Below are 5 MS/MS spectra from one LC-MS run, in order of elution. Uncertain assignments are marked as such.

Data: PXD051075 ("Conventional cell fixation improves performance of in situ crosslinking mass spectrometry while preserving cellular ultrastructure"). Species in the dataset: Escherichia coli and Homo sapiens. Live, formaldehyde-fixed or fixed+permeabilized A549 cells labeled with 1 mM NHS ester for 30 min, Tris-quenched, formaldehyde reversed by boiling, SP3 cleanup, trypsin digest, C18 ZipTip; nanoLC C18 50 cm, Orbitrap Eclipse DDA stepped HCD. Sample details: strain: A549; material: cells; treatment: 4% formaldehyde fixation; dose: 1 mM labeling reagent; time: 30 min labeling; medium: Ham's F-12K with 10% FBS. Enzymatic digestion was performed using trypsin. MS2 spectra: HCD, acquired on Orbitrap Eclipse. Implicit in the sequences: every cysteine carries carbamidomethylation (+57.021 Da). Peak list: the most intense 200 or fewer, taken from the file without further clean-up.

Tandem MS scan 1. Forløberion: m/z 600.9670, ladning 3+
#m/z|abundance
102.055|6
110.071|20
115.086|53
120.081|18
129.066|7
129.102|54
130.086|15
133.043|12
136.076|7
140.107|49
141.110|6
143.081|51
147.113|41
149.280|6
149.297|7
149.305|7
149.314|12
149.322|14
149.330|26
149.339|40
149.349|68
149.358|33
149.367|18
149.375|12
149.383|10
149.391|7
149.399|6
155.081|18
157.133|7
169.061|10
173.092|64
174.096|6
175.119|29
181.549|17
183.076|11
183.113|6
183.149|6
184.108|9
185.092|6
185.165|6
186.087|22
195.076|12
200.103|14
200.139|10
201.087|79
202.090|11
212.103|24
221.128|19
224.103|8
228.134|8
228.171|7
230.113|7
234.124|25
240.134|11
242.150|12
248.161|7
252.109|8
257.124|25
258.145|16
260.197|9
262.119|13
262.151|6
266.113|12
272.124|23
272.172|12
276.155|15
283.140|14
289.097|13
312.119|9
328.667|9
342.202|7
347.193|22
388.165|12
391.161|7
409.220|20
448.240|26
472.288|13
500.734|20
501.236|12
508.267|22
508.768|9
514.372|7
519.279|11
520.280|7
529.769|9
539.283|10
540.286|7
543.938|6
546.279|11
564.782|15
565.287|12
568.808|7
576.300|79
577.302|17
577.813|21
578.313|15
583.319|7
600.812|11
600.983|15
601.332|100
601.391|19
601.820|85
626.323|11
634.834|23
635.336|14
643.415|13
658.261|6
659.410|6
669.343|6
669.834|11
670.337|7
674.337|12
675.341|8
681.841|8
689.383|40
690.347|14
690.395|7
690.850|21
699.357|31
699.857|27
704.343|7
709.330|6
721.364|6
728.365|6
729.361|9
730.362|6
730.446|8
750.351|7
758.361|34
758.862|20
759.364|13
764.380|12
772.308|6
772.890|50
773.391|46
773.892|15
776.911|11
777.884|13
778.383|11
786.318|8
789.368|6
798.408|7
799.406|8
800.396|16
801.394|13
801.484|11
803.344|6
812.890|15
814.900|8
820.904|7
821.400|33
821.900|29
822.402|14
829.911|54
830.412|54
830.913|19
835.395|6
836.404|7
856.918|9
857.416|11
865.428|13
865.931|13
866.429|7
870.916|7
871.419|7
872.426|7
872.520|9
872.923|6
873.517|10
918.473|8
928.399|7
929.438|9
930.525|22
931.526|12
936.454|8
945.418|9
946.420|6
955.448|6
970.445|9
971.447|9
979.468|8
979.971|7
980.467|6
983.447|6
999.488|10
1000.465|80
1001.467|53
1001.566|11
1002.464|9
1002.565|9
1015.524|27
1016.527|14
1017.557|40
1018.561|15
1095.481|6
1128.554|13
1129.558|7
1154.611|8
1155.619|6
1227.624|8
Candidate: AANFENHSGK(+56.03)LGATAEK
Chance of being right: 90%
Other contenders: none found
Cleavages seen: 16 of 16
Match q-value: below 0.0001
Precursor neutral mass: 1799.879 Da
Fragment assignments:
147.113	y1
276.155	y2
347.193	y3
448.240	y4
519.279	y5
576.300	y6
689.383	y7
930.525	y9
1017.557	y10
1154.611	y11
577.813	y11++
634.834	y12++
699.357	y13++
772.890	y14++
829.911	y15++
865.428	y16++
143.081	b2
257.124	b3
928.399	b9
129.102	y1-H2O
130.086	y1-NH3
258.145	y2-H2O
568.808	y11-H2O++
626.323	y12-NH3++
690.347	y13-H2O++
764.380	y14-NH3++
820.904	y15-H2O++
821.400	y15-NH3++
856.918	y16-NH3++
1095.481	b10-NH3
115.086	a2
212.103	internal GAT-H2O
230.113	internal GAT
242.150	internal LGA
391.161	internal NFE
102.055	Imm-E
110.071	Imm-H
120.081	Imm-F
520.280	y5 M+1
577.302	y6 M+1
578.313	y11++ M+1
635.336	y12++ M+1
690.850	y13-H2O++ M+1
699.857	y13++ M+1
773.391	y14++ M+1
773.892	y14++ M+2
821.900	y15-NH3++ M+1
822.402	y15-NH3++ M+2
830.412	y15++ M+1
830.913	y15++ M+2
857.416	y16-NH3++ M+1
865.931	y16++ M+1
866.429	y16++ M+2
931.526	y9 M+1
1018.561	y10 M+1
1155.619	y11 M+1

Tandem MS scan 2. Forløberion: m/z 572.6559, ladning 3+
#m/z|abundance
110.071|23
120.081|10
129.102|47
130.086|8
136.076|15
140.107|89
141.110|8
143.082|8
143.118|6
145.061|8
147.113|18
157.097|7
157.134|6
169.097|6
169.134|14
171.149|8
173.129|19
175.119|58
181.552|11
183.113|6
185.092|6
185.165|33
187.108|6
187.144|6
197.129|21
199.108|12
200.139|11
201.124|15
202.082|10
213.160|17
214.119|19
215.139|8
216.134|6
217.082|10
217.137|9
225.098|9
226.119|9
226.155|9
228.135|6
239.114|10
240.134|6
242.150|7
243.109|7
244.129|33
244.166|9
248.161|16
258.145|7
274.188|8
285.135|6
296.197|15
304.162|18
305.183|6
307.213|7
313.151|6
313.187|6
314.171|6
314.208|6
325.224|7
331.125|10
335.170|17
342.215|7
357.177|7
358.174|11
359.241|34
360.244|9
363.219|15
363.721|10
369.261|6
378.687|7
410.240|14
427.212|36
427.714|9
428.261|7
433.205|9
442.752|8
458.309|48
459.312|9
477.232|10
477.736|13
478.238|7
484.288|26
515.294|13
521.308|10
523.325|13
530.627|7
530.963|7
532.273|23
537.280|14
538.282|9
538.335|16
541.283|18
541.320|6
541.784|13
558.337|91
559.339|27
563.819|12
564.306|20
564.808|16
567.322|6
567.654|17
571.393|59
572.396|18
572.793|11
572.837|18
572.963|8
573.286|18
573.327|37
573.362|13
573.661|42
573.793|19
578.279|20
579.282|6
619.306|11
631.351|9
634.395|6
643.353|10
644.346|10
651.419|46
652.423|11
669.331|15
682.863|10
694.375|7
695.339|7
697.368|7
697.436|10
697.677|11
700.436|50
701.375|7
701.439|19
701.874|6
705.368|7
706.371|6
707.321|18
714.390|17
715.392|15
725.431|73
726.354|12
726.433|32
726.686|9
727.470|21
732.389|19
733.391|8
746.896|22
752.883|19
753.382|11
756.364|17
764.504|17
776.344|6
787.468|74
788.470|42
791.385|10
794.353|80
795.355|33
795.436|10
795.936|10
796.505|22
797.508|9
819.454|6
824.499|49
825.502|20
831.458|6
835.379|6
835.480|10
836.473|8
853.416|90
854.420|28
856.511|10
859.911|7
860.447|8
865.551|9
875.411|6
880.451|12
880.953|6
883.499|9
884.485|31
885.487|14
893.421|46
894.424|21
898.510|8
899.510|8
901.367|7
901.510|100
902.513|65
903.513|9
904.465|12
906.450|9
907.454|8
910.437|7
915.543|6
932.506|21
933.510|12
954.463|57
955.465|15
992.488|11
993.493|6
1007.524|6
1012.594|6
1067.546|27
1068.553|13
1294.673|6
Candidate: THK(+56.03)NPALK(+56.03)AQSGPVR
Chance of being right: 40%
Other contenders: anything else - 60%
Precursor neutral mass: 1714.946 Da
Fragment assignments:
175.119	y1
274.188	y2
428.261	y4
515.294	y5
643.353	y6
714.390	y7
898.510	y8
239.114	b2
537.280	b4
705.368	b6
697.368	y7-NH3
110.071	Imm-H
538.282	b4 M+1
706.371	b6 M+1
715.392	y7 M+1
899.510	y8 M+1

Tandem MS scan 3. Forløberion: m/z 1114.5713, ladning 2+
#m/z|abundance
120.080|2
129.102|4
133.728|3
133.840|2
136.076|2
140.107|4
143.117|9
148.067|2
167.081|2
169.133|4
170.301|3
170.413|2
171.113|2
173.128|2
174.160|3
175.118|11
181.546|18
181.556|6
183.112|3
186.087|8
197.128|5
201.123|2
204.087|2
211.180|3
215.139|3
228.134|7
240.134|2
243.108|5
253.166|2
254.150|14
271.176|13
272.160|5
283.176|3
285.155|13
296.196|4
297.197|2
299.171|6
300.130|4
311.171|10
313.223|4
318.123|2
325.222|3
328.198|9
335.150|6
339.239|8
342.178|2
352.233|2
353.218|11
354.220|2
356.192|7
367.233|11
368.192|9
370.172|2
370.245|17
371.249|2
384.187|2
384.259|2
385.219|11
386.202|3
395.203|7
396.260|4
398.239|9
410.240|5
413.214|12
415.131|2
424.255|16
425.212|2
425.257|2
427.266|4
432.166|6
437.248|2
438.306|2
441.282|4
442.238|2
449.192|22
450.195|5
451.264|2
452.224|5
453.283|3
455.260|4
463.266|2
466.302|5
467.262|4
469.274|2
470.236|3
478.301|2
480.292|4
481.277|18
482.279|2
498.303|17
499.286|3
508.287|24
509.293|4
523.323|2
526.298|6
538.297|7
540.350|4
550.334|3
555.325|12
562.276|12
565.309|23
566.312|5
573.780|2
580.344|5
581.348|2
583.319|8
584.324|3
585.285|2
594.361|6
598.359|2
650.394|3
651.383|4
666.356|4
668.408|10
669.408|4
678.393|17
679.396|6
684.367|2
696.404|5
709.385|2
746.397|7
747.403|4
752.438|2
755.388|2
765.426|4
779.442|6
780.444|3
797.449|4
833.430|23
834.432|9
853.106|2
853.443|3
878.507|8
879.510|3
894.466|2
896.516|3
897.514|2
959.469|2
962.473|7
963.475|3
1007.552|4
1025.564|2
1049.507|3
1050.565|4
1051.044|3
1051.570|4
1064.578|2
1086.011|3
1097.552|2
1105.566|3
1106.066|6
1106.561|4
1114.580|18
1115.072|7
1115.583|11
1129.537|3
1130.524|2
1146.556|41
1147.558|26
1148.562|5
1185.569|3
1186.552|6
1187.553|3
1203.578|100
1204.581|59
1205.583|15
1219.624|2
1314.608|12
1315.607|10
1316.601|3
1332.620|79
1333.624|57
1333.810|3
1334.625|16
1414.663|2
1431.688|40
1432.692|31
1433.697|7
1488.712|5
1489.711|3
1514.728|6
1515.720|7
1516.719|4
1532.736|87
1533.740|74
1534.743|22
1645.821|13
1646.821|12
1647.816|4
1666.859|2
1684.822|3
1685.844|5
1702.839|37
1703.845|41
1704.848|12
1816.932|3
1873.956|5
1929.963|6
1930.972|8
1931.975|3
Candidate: GAGIGGLGITVEGPSESK(+56.03)INCR
Chance of being right: 90%
Other contenders: none found
Cleavages seen: 19 of 21
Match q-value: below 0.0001
Precursor neutral mass: 2227.128 Da
Fragment assignments:
175.118	y1
335.150	y2
449.192	y3
562.276	y4
746.397	y5
833.430	y6
962.473	y7
1049.507	y8
1146.556	y9
1203.578	y10
1332.620	y11
1431.688	y12
1532.736	y13
1645.821	y14
1702.839	y15
1929.963	y18
186.087	b3
299.171	b4
356.192	b5
413.214	b6
526.298	b7
583.319	b8
696.404	b9
797.449	b10
896.516	b11
1025.564	b12
1666.859	b18
318.123	y2-NH3
432.166	y3-NH3
1129.537	y9-NH3
1185.569	y10-H2O
1186.552	y10-NH3
1314.608	y11-H2O
1414.663	y12-NH3
1514.728	y13-H2O
1515.720	y13-NH3
1684.822	y15-H2O
395.203	b6-H2O
508.287	b7-H2O
565.309	b8-H2O
678.393	b9-H2O
779.442	b10-H2O
878.507	b11-H2O
1007.552	b12-H2O
1064.578	b13-H2O
271.176	a4
328.198	a5
385.219	a6
498.303	a7
555.325	a8
668.408	a9
1105.566	precursor-H2O++
1106.066	precursor-NH3++
143.117	internal GI-CO
171.113	internal GI
173.128	internal TV-CO
183.112	internal TV-H2O
197.128	internal IT-H2O
201.123	internal TV
215.139	internal IT
228.134	internal IN
254.150	internal SK(+56.03)-H2O
272.160	internal SK(+56.03)
285.155	internal GIGG
499.286	internal SK(+56.03)IN
585.285	internal PSESK(+56.03)
450.195	y3 M+1
509.293	b7-H2O M+1
566.312	b8-H2O M+1
584.324	b8 M+1
669.408	a9 M+1
679.396	b9-H2O M+1
747.403	y5 M+1
780.444	b10-H2O M+1
834.432	y6 M+1
879.510	b11-H2O M+1
897.514	b11 M+1
963.475	y7 M+1
1106.561	precursor-NH3++ M+1
1147.558	y9 M+1
1148.562	y9 M+2
1187.553	y10-NH3 M+1
1204.581	y10 M+1
1205.583	y10 M+2
1315.607	y11-H2O M+1
1316.601	y11-H2O M+2
1333.624	y11 M+1
1334.625	y11 M+2
1432.692	y12 M+1
1433.697	y12 M+2
1516.719	y13-NH3 M+1
1533.740	y13 M+1
1534.743	y13 M+2
1646.821	y14 M+1
1647.816	y14 M+2
1703.845	y15 M+1
1704.848	y15 M+2
1930.972	y18 M+1
1931.975	y18 M+2

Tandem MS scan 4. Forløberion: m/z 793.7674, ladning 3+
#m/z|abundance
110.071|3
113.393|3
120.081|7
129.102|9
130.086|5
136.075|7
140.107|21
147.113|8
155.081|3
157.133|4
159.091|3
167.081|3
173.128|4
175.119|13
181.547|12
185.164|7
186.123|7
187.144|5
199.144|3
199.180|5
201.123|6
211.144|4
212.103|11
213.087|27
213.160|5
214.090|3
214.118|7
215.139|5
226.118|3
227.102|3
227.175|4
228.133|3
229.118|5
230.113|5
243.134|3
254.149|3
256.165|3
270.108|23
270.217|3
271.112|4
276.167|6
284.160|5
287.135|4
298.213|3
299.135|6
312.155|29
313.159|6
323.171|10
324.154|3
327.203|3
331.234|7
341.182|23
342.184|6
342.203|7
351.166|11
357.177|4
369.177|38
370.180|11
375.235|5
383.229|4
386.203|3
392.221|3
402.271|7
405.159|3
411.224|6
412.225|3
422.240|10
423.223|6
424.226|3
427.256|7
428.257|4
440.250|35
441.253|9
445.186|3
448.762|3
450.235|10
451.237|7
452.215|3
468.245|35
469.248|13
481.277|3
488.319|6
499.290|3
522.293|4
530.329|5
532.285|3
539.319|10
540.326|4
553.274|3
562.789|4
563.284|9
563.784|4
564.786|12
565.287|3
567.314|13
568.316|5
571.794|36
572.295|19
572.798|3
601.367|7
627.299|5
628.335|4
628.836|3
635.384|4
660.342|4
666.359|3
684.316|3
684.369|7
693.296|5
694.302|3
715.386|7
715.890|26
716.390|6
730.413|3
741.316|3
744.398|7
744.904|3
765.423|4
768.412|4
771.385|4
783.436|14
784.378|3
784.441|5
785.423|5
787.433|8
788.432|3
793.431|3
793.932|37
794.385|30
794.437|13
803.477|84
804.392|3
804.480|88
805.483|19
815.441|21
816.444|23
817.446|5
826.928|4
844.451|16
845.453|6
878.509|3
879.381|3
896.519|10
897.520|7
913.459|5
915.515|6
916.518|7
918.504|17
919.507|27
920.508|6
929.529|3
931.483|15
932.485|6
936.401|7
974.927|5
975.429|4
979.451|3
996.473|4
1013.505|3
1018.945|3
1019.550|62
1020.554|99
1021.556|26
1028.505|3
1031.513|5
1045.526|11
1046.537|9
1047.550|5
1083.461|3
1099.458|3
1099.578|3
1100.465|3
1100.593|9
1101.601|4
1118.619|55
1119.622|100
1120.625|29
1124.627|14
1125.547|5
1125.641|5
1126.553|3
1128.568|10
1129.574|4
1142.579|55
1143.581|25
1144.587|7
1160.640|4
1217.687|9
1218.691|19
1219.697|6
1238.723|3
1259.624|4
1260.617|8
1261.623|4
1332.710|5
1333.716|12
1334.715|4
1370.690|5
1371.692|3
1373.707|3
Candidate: LVGQGASAVLLDLPNSGGEAQAK(+56.03)K
Chance of being right: 85%
Other contenders: LVGQGASAVLLDLPNSGGEAQAKK(+56.03) - 5%
Cleavages seen: 17 of 23
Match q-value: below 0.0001
Precursor neutral mass: 2378.280 Da
Fragment assignments (best match):
147.113	y1
331.234	y2
402.271	y3
530.329	y4
601.367	y5
730.413	y6
787.433	y7
844.451	y8
931.483	y9
1045.526	y10
1142.579	y11
571.794	y11++
628.335	y12++
1370.690	y13
213.160	b2
684.369	b8
783.436	b9
896.519	b10
1124.627	b12
129.102	y1-H2O
130.086	y1-NH3
1028.505	y10-NH3
1125.547	y11-NH3
562.789	y11-H2O++
563.284	y11-NH3++
918.504	y18-H2O++
666.359	b8-H2O
765.423	b9-H2O
878.509	b10-H2O
185.164	a2
563.784	y11-NH3++ M+1
572.295	y11++ M+1
572.798	y11++ M+2
628.836	y12++ M+1
784.441	b9 M+1
788.432	y7 M+1
845.453	y8 M+1
897.520	b10 M+1
932.485	y9 M+1
1046.537	y10 M+1
1126.553	y11-NH3 M+1
1143.581	y11 M+1
1144.587	y11 M+2
1371.692	y13 M+1

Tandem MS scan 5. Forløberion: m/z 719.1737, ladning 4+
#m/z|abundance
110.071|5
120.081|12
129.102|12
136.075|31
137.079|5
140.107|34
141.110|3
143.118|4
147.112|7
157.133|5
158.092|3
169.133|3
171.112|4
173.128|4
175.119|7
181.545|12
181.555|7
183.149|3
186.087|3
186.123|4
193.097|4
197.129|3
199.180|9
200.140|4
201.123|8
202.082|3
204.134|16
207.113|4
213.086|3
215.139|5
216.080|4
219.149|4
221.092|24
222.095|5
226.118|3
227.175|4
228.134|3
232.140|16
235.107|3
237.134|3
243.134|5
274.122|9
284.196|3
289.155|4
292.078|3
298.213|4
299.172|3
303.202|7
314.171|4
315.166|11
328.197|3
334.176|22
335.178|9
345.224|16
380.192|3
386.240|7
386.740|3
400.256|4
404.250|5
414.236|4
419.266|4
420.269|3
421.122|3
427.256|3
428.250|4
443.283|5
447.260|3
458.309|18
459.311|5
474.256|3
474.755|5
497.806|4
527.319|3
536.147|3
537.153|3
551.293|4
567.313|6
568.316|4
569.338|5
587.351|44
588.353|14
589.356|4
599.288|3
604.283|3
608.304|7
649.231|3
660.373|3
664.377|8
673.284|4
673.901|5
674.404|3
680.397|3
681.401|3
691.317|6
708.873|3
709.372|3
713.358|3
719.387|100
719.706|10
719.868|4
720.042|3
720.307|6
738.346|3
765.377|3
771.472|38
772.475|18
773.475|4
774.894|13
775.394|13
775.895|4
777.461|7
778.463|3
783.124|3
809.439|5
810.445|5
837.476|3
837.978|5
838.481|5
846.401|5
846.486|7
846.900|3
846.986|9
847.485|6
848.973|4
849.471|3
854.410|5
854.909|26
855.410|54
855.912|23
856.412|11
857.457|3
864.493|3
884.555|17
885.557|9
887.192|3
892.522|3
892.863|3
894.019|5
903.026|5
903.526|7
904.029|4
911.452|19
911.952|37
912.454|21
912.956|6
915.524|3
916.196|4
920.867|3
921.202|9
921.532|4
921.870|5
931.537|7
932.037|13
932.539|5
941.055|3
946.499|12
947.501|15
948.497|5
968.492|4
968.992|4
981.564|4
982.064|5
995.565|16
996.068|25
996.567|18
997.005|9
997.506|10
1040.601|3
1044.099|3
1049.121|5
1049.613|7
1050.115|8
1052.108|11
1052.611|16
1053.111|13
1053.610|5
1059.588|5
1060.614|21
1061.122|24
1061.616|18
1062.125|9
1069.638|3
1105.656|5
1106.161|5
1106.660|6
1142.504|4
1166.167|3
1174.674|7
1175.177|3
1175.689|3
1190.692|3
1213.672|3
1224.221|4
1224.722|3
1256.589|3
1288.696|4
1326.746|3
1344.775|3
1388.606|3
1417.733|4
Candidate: ISNIVHISNLVRPFTLGQLK(+56.03)ELLGR
Chance of being right: 90%
Other contenders: none found
Cleavages seen: 20 of 24
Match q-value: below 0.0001
Precursor neutral mass: 2872.666 Da
Fragment assignments:
175.119	y1
232.140	y2
345.224	y3
458.309	y4
587.351	y5
771.472	y6
386.240	y6++
884.555	y7
1069.638	y9
1049.121	y18++
1105.656	y19++
783.124	y20+++
920.867	y24+++
201.123	b2
315.166	b3
428.250	b4
527.319	b5
664.377	b6
777.461	b7
864.493	b8
1190.692	b11
673.901	b12++
846.486	b15++
903.026	b16++
931.537	b17++
995.565	b18++
1052.108	b19++
158.092	y1-NH3
328.197	y3-NH3
569.338	y5-H2O
497.806	y8-H2O++
1052.611	y9-NH3
1040.601	y18-NH3++
837.476	b15-H2O++
894.019	b16-H2O++
173.128	a2
400.256	a4
284.196	internal LLG
299.172	internal LGQ
414.236	internal SNIV
427.256	internal LK(+56.03)E
110.071	Imm-H
120.081	Imm-F
386.740	y6++ M+1
459.311	y4 M+1
588.353	y5 M+1
589.356	y5 M+2
674.404	b12++ M+1
772.475	y6 M+1
773.475	y6 M+2
778.463	b7 M+1
837.978	b15-H2O++ M+1
838.481	b15-H2O++ M+2
846.986	b15++ M+1
847.485	b15++ M+2
885.557	y7 M+1
903.526	b16++ M+1
904.029	b16++ M+2
921.202	y24+++ M+1
921.532	y24+++ M+2
921.870	y24+++ M+3
932.037	b17++ M+1
932.539	b17++ M+2
996.068	b18++ M+1
996.567	b18++ M+2
1053.610	y9-NH3 M+1
1106.161	y19++ M+1
1106.660	y19++ M+2